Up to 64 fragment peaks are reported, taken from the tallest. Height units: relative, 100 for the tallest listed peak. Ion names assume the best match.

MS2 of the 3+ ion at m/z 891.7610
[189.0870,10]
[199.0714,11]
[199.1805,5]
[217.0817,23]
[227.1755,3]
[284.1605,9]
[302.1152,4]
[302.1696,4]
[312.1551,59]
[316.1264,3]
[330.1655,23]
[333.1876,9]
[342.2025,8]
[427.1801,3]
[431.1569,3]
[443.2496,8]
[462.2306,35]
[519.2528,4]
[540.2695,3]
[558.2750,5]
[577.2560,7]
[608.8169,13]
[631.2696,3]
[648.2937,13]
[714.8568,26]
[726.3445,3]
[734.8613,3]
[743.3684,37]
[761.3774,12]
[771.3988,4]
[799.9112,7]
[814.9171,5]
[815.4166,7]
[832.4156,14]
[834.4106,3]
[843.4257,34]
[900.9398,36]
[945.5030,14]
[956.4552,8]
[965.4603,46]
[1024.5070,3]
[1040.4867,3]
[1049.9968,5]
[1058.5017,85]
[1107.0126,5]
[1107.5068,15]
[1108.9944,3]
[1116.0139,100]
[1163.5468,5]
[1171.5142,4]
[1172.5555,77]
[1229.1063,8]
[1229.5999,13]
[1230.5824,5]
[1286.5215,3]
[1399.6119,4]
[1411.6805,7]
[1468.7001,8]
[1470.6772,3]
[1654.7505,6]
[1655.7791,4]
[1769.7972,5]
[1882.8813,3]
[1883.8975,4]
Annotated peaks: 333.1876 (y(3) +ASR), 462.2306 (y(4) +E), 577.2560 (y(5) +D), 648.2937 (y(6) +A), 761.3774 (y(7) +L), 832.4156 (y(8) +A), 945.5030 (y(9) +L), 608.8169 (y(11)++ +RD), 743.3684 (y(13)++ +PD[Carbamidomethyl]), 799.9112 (y(14)++ +L), 843.4257 (y(15)++ +S), 900.9398 (y(16)++ +D), 965.4603 (y(17)++ +E), 1058.5017 (y(18)++ +W), 1116.0139 (y(19)++ +D), 1172.5555 (y(20)++ +L), 1229.1063 (y(21)++ +I), 217.0817 (b(2) +DT), 330.1655 (b(3) +I), 443.2496 (b(4) +L), 558.2750 (b(5) +D), 631.2696 (y(6)-NH3), 1468.7001 (y(13)-NH3), 734.8613 (y(13)-NH3++), 956.4552 (y(17)-H2O++), 1107.0126 (y(19)-H2O++), 1107.5068 (y(19)-NH3++), 1163.5468 (y(20)-H2O++), 199.0714 (b(2)-H2O), 312.1551 (b(3)-H2O), 540.2695 (b(5)-H2O), 726.3445 (b(6)-H2O), 1040.4867 (b(18)-NH3++), 189.0870 (a(2)), 302.1696 (a(3)), 199.1805 (internal-IL-CO), 227.1755 (internal-IL), 302.1152 (internal-DW), 316.1264 (internal-WE), 342.2025 (internal-ILD), 431.1569 (internal-DWE), 1229.5999 (y(21)++ M+1)
What it could be:
  DTILDWEDSLPD[Carbamidomethyl]RDLALADEASR [65%]

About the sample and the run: Sampled organism(s): Homo sapiens. Conditions of this sample: strain: HEK293T; material: cells; treatment: paclitaxel (mitotic arrest); time: mitosis; medium: DMEM with 10% fetal bovine serum; extract: anti-FLAG immunoprecipitation, in-gel digest. Protein digestion was performed with trypsin. Run on Q Exactive HF, fragmented with HCD.